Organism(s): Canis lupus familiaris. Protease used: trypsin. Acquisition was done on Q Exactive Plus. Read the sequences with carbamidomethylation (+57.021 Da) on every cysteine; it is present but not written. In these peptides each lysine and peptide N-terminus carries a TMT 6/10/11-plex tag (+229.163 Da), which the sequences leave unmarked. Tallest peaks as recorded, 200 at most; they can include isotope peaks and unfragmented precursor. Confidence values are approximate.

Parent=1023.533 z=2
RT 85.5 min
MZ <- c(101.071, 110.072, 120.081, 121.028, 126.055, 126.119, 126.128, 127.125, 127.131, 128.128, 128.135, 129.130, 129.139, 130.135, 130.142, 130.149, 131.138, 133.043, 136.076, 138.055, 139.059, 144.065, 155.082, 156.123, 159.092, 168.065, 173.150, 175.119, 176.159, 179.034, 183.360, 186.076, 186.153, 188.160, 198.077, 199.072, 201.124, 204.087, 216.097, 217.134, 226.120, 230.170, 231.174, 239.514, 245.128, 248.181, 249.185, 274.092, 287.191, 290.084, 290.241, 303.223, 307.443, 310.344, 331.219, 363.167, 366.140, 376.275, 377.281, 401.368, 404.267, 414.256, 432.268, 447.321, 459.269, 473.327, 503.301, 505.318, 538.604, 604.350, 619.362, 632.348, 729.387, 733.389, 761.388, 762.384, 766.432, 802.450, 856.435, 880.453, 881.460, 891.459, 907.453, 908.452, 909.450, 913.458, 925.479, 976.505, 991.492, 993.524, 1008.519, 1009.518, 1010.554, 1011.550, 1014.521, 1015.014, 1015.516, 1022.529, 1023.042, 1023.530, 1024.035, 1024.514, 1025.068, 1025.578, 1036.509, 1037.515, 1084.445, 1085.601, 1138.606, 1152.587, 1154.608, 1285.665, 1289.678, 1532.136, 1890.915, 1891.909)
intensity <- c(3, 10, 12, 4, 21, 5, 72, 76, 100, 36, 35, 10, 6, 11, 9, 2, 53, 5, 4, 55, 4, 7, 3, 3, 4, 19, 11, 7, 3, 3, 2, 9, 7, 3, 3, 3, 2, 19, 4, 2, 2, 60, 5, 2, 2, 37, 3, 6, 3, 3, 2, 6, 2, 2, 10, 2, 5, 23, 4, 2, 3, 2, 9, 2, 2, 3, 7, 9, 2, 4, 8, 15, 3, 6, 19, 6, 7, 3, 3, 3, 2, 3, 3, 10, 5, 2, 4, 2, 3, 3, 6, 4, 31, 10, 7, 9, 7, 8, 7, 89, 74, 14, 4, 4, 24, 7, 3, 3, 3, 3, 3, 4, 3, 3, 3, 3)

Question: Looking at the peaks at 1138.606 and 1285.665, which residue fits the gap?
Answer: gap=147.059; residue=phenylalanine (F); residue mass=147.068

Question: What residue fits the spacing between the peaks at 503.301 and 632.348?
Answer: Here the gap is 129.047, a match for glutamate (E) with its residue mass of 129.043.

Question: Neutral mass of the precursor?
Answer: In daltons, 2045.051, from (m/z − 1.00728) × 2.

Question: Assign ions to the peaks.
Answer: 127.131 [reporter] | 1023.530 [prec++] | 127.125 [reporter] | 1024.035 [prec++ 13C] | 126.128 [reporter] | 230.170 [cleaved tag] | 131.138 [reporter] | 128.128 [reporter] | 128.135 [reporter] | 1010.554 [y6] | 1036.509 [b7] | 376.275 [y1] | 761.388 [b5] | 632.348 [b4] | 120.081 [immonium F] | 130.135 [reporter] | 1011.550 [y6 13C] | 331.219 [b1] | 129.130 [reporter] | 908.452 [b6] | 432.268 [b2] | 130.142 [reporter] | 1015.014 [prec-H2O++ 13C] | 505.318 [y2] | 619.362 [y3] | 1014.521 [prec-H2O++] | 1015.516 [prec-H2O++ 13C2] | 766.432 [y4] | 503.301 [b3] | 1037.515 [b7 13C] | 1008.519 [a7] | 733.389 [a5] | 303.223 [a1] | 129.139 [reporter] | 231.174 [cleaved tag 13C] | 126.119 [reporter] | 909.450 [b6 13C] | 1285.665 [y8] | 604.350 [a4] | 377.281 [y1 13C] | 1009.518 [a7 13C] | 404.267 [a2] | 993.524 [y6-NH3] | 101.071 [immonium Q] | 1138.606 [y7] | 414.256 [b2-H2O]

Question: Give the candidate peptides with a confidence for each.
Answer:
1. TTAEEFQPFFNEK (confident, 99%)

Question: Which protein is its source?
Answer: Prothrombin (F2, A0A8C0SEK6), residues 314 to 326.

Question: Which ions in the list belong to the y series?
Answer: y1, y2, y3, y4, y6, y7 and y8.

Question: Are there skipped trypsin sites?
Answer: None.

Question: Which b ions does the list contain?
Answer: b1, b2, b3, b4, b5, b6 and b7.